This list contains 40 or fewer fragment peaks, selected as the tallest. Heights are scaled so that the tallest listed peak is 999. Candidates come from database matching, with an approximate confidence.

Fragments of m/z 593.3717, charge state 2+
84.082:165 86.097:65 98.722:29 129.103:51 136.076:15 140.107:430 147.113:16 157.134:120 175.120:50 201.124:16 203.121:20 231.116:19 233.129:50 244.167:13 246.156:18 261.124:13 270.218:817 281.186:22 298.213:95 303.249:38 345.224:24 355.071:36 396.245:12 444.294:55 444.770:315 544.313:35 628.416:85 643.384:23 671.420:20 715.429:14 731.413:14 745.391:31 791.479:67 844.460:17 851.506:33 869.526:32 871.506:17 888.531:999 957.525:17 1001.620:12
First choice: K[Propionyl]IPYK[Propionyl]VVAR
Confidence in the match: probable
Close rivals: none found
Calculated mass: 1184.7281 Da; Matched intensity: 74%; Bonds covered: 8 of 8; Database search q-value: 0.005; Protein match: UDP-glucose 4-epimerase (GALE, Q14376); Protein positions: 291-299; Organism: Homo sapiens; Observed mass: 1184.729 Da
Identified fragments:
84.082 165 ?
86.097 65 immonium L/I
98.722 29 ?
129.103 51 ?
136.076 15 immonium Y
140.107 430 ?
147.113 16 ?
157.134 120 a1
175.120 50 y1
201.124 16 ?
203.121 20 ?
231.116 19 ?
233.129 50 int(PY-CO)
244.167 13 ?
246.156 18 y2
261.124 13 int(PY)
270.218 817 a2
281.186 22 b2-NH3
298.213 95 b2
303.249 38 ?
345.224 24 y3
355.071 36 ?
396.245 12 y6++
444.294 55 y4
444.770 315 y7++
544.313 35 int(PYK[Propionyl]V)
628.416 85 y5
643.384 23 int(PYK[Propionyl]VV)
671.420 20 ?
715.429 14 ?
731.413 14 ?
745.391 31 ?
791.479 67 y6
844.460 17 ?
851.506 33 ?
869.526 32 ?
871.506 17 y7-NH3
888.531 999 y7
957.525 17 ?
1001.620 12 y8

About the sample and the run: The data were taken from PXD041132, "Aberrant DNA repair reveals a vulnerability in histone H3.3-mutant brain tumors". Sample organism: Homo sapiens. The sample: strain: U2OS; material: cells (histone gel bands from total extract). The peptides result from digestion with trypsin. For these measurements the instrument was Q Exactive HF and fragmentation was done by HCD.